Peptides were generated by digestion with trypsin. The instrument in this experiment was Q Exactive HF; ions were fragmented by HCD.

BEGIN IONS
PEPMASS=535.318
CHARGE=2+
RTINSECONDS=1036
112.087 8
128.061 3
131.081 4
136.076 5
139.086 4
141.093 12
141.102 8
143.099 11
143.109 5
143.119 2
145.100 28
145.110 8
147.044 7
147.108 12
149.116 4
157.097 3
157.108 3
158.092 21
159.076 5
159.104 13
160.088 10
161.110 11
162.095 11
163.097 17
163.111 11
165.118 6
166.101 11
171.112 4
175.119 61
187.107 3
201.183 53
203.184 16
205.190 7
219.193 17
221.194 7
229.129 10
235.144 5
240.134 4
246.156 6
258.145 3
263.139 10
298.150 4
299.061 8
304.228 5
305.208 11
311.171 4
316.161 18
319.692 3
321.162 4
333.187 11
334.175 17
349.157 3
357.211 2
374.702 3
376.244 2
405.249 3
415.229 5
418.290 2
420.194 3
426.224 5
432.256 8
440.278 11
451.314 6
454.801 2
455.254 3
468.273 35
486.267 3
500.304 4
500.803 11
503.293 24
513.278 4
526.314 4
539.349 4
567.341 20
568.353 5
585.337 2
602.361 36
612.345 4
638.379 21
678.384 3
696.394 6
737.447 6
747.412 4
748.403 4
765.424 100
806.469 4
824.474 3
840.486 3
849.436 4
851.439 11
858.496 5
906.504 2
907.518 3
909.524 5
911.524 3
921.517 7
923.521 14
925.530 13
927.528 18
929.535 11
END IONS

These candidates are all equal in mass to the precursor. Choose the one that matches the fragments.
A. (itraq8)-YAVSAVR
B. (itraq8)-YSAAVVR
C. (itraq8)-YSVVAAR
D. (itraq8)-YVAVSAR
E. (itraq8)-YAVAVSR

(itraq8)-YVAVSAR, candidate D. Looking at matched b and y ions, we get 5 for A, 3 for B, 5 for C, 11 for D and 5 for E.

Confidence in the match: almost certain, 99%
Peak labels:
- 175.12: y1
- 602.36: y6
- 468.27: b1
- 503.29: y5
- 158.09: y1-17
- 638.38: b3
- 567.34: b2
- 316.16: y3-17
- 333.19: y3
- 440.28: a1
- 229.13: y2-17
- 432.26: y4
- 112.09: imm R-17
- 737.45: b4
- 246.16: y2
- 415.23: y4-17
- 136.08: imm Y
- 539.35: a2
- 806.47: b5-18
- 240.13: internal AVS-18
- 526.31: prec-18(2+)
- 486.27: y5-17
- 824.47: b5
- 157.11: y1-18
- 258.15: internal AVS
- 357.21: internal VAVS
- 585.34: y6-17